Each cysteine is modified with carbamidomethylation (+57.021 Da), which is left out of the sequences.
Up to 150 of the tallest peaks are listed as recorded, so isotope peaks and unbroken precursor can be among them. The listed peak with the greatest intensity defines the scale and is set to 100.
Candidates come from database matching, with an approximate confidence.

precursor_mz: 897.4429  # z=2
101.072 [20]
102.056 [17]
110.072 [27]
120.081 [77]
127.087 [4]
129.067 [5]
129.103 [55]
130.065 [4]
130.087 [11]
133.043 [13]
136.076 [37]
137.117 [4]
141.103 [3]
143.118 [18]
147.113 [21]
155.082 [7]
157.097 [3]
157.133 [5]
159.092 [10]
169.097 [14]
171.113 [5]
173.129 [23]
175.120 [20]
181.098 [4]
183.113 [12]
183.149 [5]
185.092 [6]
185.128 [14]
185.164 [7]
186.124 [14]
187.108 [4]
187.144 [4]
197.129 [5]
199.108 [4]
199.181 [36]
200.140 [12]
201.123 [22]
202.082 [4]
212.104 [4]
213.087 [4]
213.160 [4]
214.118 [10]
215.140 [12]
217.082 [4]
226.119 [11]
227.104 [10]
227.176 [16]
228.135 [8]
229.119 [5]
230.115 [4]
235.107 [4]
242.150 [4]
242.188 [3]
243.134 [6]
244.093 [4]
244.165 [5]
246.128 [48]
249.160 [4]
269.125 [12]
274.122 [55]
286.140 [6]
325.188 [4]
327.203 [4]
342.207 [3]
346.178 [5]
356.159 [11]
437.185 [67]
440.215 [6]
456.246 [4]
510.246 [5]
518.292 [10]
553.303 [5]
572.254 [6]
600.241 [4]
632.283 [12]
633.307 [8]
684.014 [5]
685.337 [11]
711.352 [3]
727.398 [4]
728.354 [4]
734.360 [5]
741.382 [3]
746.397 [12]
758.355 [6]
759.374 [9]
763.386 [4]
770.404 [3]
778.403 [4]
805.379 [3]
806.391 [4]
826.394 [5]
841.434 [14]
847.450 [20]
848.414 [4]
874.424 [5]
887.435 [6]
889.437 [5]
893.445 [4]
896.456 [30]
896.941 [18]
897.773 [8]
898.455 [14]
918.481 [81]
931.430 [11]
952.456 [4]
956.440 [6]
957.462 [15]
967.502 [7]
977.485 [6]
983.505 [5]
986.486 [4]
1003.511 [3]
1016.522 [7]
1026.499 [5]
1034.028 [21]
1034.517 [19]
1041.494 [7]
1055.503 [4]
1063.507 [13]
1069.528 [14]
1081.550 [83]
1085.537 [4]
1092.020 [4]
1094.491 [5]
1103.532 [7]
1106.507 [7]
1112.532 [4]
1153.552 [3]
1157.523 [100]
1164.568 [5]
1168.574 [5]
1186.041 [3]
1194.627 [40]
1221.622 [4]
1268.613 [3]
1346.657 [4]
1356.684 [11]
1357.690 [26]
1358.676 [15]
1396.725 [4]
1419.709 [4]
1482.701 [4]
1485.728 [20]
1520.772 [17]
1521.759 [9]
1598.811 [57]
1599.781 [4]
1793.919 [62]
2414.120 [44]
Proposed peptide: CLYYLYATLDSNAVK
Confidence: very strong
Other possibilities: none found
Modifications: only the fixed ones
Elemental formula: C82H124N18O25S
Intensity explained: 32%
Cleavages seen: 10 of 14
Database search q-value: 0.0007
Protein: Sister chromatid cohesion protein PDS5 homolog B (PDS5B, Q5F3U9)
Position in protein: 476-490
Taxon: Gallus gallus
Residues the ladder does not order: C1-L2, S11-V14
Explained peaks:
- 1081.550: y10
- 918.481: y9
- 437.185: b3
- 274.122: b2
- 129.103: y1-H2O
- 246.128: a2
- 1194.627: y11
- 136.076: Y immonium
- 1357.690: y12
- 147.113: y1
- 847.450: y8
- 1520.772: y13
- 133.043: a1
- 746.397: y7
- 130.087: y1-NH3
- 518.292: y5
- 633.307: y6
- 440.215: internal LYY
- 572.254: a4
- 553.303: internal LYYL
- 600.241: b4

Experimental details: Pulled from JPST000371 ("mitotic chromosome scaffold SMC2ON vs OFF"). The sample analysed here came from Gallus gallus. Sample conditions: material: mitotic chromosome scaffold; silac mix: SMC2 on versus SMC2 off. Digested with trypsin. The measurements were made on LTQ Orbitrap Velos.